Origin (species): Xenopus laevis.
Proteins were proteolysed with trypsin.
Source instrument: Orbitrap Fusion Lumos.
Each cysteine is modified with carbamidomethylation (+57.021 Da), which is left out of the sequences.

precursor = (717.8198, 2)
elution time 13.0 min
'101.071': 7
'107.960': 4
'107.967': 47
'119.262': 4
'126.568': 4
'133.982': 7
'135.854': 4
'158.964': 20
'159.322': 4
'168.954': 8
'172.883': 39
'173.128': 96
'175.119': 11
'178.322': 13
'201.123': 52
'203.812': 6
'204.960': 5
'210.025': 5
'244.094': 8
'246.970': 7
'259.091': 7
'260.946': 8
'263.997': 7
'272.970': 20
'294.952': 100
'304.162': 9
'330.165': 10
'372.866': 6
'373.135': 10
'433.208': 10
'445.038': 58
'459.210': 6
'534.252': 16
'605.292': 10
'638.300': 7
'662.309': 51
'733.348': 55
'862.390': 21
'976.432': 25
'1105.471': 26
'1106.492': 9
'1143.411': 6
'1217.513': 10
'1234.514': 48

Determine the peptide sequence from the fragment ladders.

Given a precursor m/z of 717.8198 and a charge of 2+, the neutral mass equals 1433.625 Da.

In the y series, reading runs from the C-terminus and begins at water plus a proton (19.018):
y1 175.119: +156.101 = R
y2 304.162: +129.043 = E
y3 433.208: +129.046 = E
y4 534.252: +101.044 = T
y5 605.292: +71.040 = A
y6 662.309: +57.017 = G
y7 733.348: +71.039 = A
y8 862.390: +129.042 = E
y9 976.432: +114.042 = N
y10 1105.471: +129.039 = E
y11 1234.514: +129.043 = E
What remains between the final y ion and the whole peptide (MH+)? 200.12 = perhaps L/I + S, or T + V (order unknown)

Series: b; read from: N-terminus; start: a proton (1.007):
b2 201.123: +200.116 = perhaps L/I + S, or T + V (order unknown)
b3 330.165: +129.042 = E
b4 459.210: +129.045 = E

The steps fix {200.116}EENEAGATEER, where a mass stands for residues that they leave open.

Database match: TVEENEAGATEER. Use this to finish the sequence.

- TV: calculated 200.116, observed 200.116
Its calculated mass is 1433.627 Da, and the precursor gives 1433.625.

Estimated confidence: secure, 99%
Peak labels: 173.13 = a2, 175.12 = y1, 201.12 = b2, 244.09 = EN internal, 259.09 = EE internal, 304.16 = y2, 330.17 = b3, 373.14 = EEN internal, 433.21 = y3, 459.21 = b4, 534.25 = y4, 605.29 = y5, 662.31 = y6, 733.35 = y7, 862.39 = y8, 976.43 = y9, 1105.47 = y10, 1234.51 = y11